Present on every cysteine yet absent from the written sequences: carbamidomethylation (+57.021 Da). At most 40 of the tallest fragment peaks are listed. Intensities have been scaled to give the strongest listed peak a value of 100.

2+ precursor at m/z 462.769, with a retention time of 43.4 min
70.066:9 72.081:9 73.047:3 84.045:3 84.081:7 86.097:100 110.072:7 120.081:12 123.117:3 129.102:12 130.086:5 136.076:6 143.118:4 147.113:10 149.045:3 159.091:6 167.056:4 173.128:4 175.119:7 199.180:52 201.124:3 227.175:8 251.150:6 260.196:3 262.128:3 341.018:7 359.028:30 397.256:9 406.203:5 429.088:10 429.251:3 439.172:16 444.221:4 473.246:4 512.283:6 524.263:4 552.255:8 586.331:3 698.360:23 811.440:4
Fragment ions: 86.097: imm L/I; 199.180: a2; 698.360: y5; 439.172: internal-WDH; 129.102: y1-H2O; 147.113: y1; 397.256: y3; 227.175: b2; 552.255: internal-IWDH; 110.072: imm H; 84.081: imm K-NH3; 159.091: imm W; 251.150: internal-HI; 512.283: y4; 130.086: y1-NH3; 811.440: y6; 260.196: y2
What it could be:
1) IIWDHIK [0.99]
Mods: none; Monoisotopic mass: 923.5229 Da; Intensity explained: 67%; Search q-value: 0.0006; Source protein: Isocitrate dehydrogenase [NADP] (Esi_0048_0101, D7G2Q2); Species: Ectocarpus siliculosus; Precursor neutral mass: 923.523 Da; Order not fixed by the main ion series: none

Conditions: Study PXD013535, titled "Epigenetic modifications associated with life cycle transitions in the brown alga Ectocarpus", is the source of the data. The sample was obtained from Ectocarpus siliculosus. Sample details: strain: Ec32; material: histones from isolated nuclei; extract: acid-extracted histones, SDS-PAGE gel band, protease digest. The peptides come from proteins digested with trypsin. Measured on Q Exactive HF-X (HCD).